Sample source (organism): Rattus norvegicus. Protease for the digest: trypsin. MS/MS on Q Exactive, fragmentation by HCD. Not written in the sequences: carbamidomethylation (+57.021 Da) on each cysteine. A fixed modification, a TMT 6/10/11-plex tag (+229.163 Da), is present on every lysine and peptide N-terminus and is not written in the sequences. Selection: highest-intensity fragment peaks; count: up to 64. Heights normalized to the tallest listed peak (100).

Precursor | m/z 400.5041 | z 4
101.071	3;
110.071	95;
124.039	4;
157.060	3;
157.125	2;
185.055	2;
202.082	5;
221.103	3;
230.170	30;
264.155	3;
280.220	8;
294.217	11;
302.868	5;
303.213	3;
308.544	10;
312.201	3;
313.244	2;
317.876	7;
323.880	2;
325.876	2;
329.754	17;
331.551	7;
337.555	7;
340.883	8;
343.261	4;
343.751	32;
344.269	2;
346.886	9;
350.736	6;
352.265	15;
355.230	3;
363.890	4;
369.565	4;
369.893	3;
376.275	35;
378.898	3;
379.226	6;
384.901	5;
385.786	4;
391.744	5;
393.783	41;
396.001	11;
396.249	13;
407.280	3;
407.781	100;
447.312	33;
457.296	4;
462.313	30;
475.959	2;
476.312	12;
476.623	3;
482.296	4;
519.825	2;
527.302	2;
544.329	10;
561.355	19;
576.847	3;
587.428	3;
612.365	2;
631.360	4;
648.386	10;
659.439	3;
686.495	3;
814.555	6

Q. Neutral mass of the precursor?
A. The m/z less the proton mass (1.00728), all multiplied by 4, is 1597.987 Da.

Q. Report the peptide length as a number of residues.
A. Number of residues: 8.

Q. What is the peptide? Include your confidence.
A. KVQHSNAK, 0.99

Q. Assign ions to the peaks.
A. 101.071 (imm Q); 110.071 (imm H); 202.082 (SN internal); 230.170 (intact tag); 294.217 (b1^2); 317.876 (b4^3); 343.751 (b2^2); 346.886 (b5^3); 376.275 (y1); 384.901 (b6^3); 396.001 (precursor-H2O^4); 396.249 (precursor-NH3^4); 407.781 (b3^2); 447.312 (y2); 476.312 (b4^2); 519.825 (b5^2); 544.329 (y3-NH3); 561.355 (y3); 576.847 (b6^2); 587.428 (b1); 612.365 (b7^2); 631.360 (y4-NH3); 648.386 (y4); 686.495 (b2); 814.555 (b3)

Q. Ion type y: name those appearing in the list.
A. y1, y2, y3 and y4.